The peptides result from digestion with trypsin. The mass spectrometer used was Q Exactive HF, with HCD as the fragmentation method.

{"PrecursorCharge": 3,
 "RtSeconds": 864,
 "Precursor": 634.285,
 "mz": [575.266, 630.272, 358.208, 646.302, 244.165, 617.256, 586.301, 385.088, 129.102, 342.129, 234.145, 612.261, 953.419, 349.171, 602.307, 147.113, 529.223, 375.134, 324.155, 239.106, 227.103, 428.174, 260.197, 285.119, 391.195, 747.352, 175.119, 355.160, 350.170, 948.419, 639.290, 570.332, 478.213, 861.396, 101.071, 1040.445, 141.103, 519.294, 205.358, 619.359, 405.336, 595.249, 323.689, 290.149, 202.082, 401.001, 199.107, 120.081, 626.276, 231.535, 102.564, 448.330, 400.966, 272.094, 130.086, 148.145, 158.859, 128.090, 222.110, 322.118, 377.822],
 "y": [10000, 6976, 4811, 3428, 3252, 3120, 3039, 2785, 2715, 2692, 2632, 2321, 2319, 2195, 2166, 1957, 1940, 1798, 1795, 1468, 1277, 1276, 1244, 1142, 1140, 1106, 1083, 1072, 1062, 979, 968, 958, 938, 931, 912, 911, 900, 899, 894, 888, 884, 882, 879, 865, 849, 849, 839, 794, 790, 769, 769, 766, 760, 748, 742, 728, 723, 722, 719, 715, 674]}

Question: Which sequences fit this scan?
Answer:
  TPQSDTPPESNTAPEDSK, probability 0.99

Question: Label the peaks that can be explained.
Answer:
ion	m/z
imm. Q	101.071
y1-H2O	129.102
y1-NH3	130.086
y1	147.113
b2	199.107
int SN	202.082
int PE	227.103
y2	234.145
int PPE	324.155
int PED	342.129
y3	349.171
int PQSD	428.174
y4	478.213
b5	529.223
y5	575.266
b6-H2O	612.261
int PQSDTP	626.276
b6	630.272
y6	646.302
y7	747.352
y8	861.396
y9	948.419
b9	953.419
b10	1040.445

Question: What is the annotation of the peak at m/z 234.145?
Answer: m/z 234.145 = y2; the last 2 residues (SK), charge 1+.

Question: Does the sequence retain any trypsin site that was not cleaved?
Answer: None present.

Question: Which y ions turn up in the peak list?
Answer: y1, y2, y3, y4, y5, y6, y7, y8 and y9.

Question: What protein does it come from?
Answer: Temperature-induced lipocalin-1 (TIL, Q9FGT8, Arabidopsis thaliana), residues 158 to 175; number of other genes with the same peptide: 1.